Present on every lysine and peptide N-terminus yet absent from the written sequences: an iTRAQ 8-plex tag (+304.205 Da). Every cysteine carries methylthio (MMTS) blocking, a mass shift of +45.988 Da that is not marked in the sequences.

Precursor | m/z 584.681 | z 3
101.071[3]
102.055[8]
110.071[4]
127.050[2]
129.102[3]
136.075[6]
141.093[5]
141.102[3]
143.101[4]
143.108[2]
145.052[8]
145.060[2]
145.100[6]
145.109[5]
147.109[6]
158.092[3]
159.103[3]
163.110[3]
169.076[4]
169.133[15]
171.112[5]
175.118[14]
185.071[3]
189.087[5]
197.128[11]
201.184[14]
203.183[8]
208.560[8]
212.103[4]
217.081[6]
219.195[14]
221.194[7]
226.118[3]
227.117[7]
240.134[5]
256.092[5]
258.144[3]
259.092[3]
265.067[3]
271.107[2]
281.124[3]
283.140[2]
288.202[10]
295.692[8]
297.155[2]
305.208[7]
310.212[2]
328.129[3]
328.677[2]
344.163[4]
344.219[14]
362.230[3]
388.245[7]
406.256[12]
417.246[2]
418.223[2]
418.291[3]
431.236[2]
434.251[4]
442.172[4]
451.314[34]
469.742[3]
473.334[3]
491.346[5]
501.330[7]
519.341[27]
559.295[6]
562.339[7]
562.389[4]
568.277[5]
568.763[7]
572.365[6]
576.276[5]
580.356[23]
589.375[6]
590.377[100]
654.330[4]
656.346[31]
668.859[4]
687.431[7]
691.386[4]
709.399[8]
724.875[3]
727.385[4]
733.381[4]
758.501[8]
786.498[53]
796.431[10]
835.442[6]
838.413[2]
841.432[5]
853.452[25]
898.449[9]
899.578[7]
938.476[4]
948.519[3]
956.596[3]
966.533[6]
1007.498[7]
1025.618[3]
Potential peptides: {"TLAPVLGSEEK": "99%"}
Modified residues: only the fixed ones
Molecular formula: C64[13C]14H134N18[15N]2O24
Intensity explained: 56%
Bond coverage: 10 of 10
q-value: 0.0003
Measured neutral mass: 1751.021 Da
Order not shown by the fragments: none
Fragment matches:
  102.055 imm. E
  127.050 GS-H2O internal
  145.060 GS internal
  169.133 PV-CO internal
  171.112 LG internal
  189.087 SE-CO internal
  197.128 PV internal
  217.081 SE internal
  240.134 LGS-H2O internal
  258.144 LGS internal
  259.092 EE internal
  305.208 whole tag
  310.212 PVL internal
  406.256 b1
  418.223 y5-H2O++
  451.314 y1
  491.346 a2
  501.330 b2-H2O
  519.341 b2
  562.339 y2-H2O
  562.389 a3
  572.365 b3-H2O
  580.356 y2
  590.377 b3
  687.431 b4
  691.386 y3-H2O
  709.399 y3
  758.501 a5
  786.498 b5
  796.431 y4
  835.442 y5-H2O
  853.452 y5
  899.578 b6
  948.519 y6-H2O
  956.596 b7
  966.533 y6
  1025.618 b8-H2O

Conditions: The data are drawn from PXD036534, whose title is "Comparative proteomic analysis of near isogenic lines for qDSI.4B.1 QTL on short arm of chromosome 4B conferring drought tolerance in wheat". The sample was prepared from Triticum aestivum. Protease for the digest: trypsin. Instrument: Q Exactive HF.